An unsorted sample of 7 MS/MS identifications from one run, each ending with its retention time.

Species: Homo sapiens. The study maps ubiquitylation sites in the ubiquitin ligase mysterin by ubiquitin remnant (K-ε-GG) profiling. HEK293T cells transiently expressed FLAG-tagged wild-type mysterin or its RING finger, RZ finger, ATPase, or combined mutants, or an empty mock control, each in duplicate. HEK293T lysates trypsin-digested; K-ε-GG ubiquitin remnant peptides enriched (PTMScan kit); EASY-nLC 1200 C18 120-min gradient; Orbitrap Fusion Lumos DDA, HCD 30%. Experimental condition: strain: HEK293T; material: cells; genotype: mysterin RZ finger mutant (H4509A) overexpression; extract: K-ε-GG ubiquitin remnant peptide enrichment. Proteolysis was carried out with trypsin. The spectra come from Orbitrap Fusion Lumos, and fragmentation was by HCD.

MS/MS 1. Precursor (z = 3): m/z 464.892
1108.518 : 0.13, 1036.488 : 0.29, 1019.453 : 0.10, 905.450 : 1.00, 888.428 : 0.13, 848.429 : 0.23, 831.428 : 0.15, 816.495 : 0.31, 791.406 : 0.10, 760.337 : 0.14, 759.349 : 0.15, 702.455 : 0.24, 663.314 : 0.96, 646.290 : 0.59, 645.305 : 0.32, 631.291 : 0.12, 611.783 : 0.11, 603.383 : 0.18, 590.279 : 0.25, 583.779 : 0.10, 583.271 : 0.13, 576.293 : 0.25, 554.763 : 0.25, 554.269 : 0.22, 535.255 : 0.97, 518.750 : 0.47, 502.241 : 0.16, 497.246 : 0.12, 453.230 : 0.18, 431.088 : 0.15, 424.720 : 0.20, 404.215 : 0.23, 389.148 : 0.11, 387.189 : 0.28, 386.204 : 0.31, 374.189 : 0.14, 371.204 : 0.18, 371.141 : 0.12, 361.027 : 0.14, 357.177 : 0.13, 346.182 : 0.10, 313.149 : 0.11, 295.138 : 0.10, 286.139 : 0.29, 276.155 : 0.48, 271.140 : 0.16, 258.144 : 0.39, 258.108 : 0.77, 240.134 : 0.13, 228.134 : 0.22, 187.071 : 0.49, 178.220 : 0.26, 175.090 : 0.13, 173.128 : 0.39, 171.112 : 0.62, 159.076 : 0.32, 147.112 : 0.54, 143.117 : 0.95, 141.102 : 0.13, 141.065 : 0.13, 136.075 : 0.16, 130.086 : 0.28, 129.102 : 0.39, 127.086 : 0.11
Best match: VADAMK(+114.04)QMQEK
Estimated probability: 99%
Other possibilities: none close
Ions assigned:
m/z 129.10: y1-H2O
m/z 130.09: y1-NH3
m/z 143.12: a2
m/z 147.11: y1
m/z 159.08: int AD-CO
m/z 171.11: b2
m/z 187.07: int AD
m/z 258.11: int QE
m/z 258.14: a3
m/z 276.16: y2
m/z 286.14: b3
m/z 357.18: b4
m/z 371.14: int MQE-H2O
m/z 371.20: int K(+114.04)Q
m/z 374.19: int MK(+114.04)
m/z 386.20: y3-H2O
m/z 387.19: y3-NH3
m/z 389.15: int MQE
m/z 404.22: y3
m/z 453.23: y6++
m/z 502.24: int MK(+114.04)Q
m/z 518.75: y7++
m/z 535.26: y4
m/z 554.27: y8++
m/z 611.78: y9++
m/z 645.31: y5-H2O
m/z 646.29: y5-NH3
m/z 663.31: y5
m/z 888.43: y6-NH3
m/z 905.45: y6
m/z 1036.49: y7
tR = 40.0 min

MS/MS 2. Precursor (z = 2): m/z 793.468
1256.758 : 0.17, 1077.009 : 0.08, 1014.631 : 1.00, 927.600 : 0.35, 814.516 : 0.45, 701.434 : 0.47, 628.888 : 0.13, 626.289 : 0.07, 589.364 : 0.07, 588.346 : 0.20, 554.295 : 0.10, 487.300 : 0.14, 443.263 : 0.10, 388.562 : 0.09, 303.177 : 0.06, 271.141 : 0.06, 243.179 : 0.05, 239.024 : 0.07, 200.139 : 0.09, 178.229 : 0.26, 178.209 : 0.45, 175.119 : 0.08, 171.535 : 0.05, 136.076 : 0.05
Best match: ESLK(+114.04)SLILTALQR
Estimated probability: 99%
Other possibilities: none close
Ions assigned:
m/z 175.12: y1
m/z 303.18: y2
m/z 443.26: int SLK(+114.04)
m/z 487.30: y4
m/z 554.30: b4-H2O
m/z 588.35: y5
m/z 628.89: y10++
m/z 701.43: y6
m/z 814.52: y7
m/z 927.60: y8
m/z 1014.63: y9
m/z 1256.76: y10
tR = 91.9 min

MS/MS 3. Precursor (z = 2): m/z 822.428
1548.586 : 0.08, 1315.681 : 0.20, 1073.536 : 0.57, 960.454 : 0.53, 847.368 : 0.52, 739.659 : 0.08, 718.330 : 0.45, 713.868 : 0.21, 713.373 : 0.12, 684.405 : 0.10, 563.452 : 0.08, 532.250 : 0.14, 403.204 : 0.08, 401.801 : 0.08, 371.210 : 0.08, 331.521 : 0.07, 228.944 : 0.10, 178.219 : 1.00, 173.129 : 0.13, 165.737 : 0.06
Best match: SIQK(+114.04)LIEWENNR
Estimated probability: 99%
Other possibilities: none close
Ions assigned:
m/z 173.13: a2
m/z 403.20: y3
m/z 532.25: y4
m/z 684.41: b5
m/z 713.37: y10-H2O++
m/z 713.87: y10-NH3++
m/z 718.33: y5
m/z 847.37: y6
m/z 960.45: y7
m/z 1073.54: y8
m/z 1315.68: y9
tR = 65.2 min

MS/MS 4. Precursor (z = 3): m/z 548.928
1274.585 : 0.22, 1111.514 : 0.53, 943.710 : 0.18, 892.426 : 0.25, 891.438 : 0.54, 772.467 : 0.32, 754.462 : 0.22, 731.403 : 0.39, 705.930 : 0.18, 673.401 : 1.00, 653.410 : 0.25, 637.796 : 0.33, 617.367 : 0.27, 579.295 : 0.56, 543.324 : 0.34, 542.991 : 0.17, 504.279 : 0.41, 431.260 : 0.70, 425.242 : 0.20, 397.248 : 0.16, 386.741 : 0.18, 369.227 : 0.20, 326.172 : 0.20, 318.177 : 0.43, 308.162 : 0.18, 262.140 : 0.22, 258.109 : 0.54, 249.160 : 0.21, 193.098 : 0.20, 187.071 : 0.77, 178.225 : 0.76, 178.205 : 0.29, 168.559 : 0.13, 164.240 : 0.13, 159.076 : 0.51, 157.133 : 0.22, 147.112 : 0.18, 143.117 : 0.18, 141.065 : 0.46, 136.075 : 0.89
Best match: GEALYGYC(+57.02)NLK(+114.04)DK
Estimated probability: 99%
Other possibilities: none close
Ions assigned:
m/z 136.08: Imm-Y
m/z 147.11: y1
m/z 159.08: a2
m/z 187.07: b2
m/z 258.11: b3
m/z 262.14: y2
m/z 504.28: y3
m/z 617.37: y4
m/z 637.80: y9++
m/z 731.40: y5
m/z 891.44: y6
m/z 1111.51: y8
m/z 1274.59: y9
tR = 52.8 min

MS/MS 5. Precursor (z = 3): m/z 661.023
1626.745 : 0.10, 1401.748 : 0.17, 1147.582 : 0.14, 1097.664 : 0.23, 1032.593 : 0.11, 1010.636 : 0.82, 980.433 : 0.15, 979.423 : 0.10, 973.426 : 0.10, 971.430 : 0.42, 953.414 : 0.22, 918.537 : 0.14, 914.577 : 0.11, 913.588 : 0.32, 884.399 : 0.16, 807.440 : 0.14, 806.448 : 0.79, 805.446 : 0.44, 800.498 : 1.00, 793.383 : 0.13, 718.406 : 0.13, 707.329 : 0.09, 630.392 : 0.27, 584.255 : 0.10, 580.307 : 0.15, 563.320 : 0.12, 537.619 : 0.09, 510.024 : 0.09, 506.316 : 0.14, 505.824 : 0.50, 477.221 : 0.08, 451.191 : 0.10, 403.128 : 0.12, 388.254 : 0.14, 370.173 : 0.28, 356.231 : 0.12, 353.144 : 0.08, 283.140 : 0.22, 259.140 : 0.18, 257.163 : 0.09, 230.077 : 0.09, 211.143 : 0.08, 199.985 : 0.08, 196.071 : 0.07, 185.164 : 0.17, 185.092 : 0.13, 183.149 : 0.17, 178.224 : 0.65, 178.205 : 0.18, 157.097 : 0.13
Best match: SPGQPIGSC(+57.02)SPLGLK(+114.04)LQK
Estimated probability: 99%
Other possibilities: none close
Ions assigned:
m/z 157.10: a2
m/z 183.15: int PI-CO
m/z 185.09: b2
m/z 211.14: int PI
m/z 257.16: y2-H2O
m/z 283.14: int PGQ
m/z 353.14: b4-NH3
m/z 356.23: int LK(+114.04)
m/z 370.17: b4
m/z 388.25: y3
m/z 505.82: y8++
m/z 580.31: b6
m/z 630.39: y4
m/z 707.33: b8-NH3
m/z 800.50: y6
m/z 806.45: y14++
m/z 884.40: b9
m/z 913.59: y7
m/z 953.41: b10-H2O
m/z 971.43: b10
m/z 1010.64: y8
m/z 1097.66: y9
m/z 1401.75: y12
tR = 63.1 min

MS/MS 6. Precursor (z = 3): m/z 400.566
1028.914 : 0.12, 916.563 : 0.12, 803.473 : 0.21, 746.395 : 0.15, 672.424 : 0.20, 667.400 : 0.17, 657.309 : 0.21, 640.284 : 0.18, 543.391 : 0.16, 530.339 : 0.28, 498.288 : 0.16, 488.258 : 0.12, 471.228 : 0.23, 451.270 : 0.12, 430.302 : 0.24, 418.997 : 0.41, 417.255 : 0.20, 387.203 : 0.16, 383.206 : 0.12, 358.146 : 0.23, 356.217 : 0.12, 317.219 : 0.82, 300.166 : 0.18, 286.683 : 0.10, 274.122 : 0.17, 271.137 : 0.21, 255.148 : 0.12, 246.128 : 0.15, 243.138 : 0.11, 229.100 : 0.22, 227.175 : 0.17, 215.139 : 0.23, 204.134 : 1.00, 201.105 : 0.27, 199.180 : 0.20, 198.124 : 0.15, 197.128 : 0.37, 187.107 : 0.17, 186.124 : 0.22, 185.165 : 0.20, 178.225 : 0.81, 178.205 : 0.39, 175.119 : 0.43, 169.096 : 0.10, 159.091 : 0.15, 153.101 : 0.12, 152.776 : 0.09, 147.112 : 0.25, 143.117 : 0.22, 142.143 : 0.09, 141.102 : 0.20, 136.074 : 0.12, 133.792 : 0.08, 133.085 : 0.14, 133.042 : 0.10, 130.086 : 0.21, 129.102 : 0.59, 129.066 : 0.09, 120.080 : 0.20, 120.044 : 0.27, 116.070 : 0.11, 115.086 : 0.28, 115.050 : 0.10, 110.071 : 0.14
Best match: GK(+114.04)PMELIIGK
Estimated probability: 99%
Other possibilities: none close
Ions assigned:
m/z 129.10: y1-H2O
m/z 130.09: y1-NH3
m/z 147.11: y1
m/z 186.12: y2-H2O
m/z 187.11: y2-NH3
m/z 204.13: y2
m/z 300.17: b2
m/z 317.22: y3
m/z 356.22: int ELI
m/z 430.30: y4
m/z 471.23: int PMEL
m/z 543.39: y5
m/z 640.28: b5-NH3
m/z 657.31: b5
m/z 672.42: y6
m/z 803.47: y7
tR = 56.5 min

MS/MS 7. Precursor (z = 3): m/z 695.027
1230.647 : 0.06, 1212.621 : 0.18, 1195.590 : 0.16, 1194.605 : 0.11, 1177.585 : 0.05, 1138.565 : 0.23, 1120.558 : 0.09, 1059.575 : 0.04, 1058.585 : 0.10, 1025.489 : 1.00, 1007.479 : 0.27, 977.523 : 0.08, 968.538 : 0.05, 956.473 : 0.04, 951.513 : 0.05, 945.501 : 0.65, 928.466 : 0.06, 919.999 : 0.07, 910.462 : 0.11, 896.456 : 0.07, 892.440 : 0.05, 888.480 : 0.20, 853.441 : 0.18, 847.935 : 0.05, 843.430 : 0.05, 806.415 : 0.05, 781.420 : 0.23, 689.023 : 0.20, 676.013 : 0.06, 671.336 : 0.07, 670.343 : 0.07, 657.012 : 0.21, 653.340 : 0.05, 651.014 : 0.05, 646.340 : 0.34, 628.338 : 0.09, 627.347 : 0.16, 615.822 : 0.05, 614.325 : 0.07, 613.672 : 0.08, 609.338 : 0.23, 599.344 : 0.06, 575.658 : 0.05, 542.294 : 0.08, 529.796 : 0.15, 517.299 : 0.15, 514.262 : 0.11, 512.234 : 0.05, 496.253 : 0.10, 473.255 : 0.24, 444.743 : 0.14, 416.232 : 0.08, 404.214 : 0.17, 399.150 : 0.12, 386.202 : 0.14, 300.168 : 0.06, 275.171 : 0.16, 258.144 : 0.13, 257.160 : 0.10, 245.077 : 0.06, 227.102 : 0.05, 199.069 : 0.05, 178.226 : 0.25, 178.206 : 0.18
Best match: EDLRLPEGDLGK(+114.04)EIEQK
Estimated probability: 99%
Other possibilities: none close
Ions assigned:
m/z 227.10: int PE
m/z 245.08: b2
m/z 257.16: y2-H2O
m/z 258.14: y2-NH3
m/z 275.17: y2
m/z 300.17: int GK(+114.04)
m/z 386.20: y3-H2O
m/z 399.15: int PEGD
m/z 404.21: y3
m/z 444.74: y6++
m/z 473.26: y7++
m/z 496.25: b4-H2O
m/z 512.23: int PEGDL
m/z 514.26: b4
m/z 517.30: y4
m/z 529.80: y8++
m/z 542.29: int LGK(+114.04)E
m/z 609.34: b5-H2O
m/z 613.67: y15+++
m/z 615.82: y10++
m/z 627.35: b5
m/z 646.34: y5
m/z 671.34: y11-H2O++
m/z 689.02: precursor-H2O+++
m/z 853.44: b7
m/z 888.48: y6
m/z 910.46: b8
m/z 920.00: y15++
m/z 928.47: y7-NH3
m/z 945.50: y7
m/z 977.52: y16++
m/z 1007.48: b9-H2O
m/z 1025.49: b9
m/z 1058.59: y8
m/z 1120.56: b10-H2O
m/z 1138.57: b10
m/z 1177.59: b11-H2O
m/z 1195.59: b11
m/z 1212.62: y10-H2O
tR = 65.0 min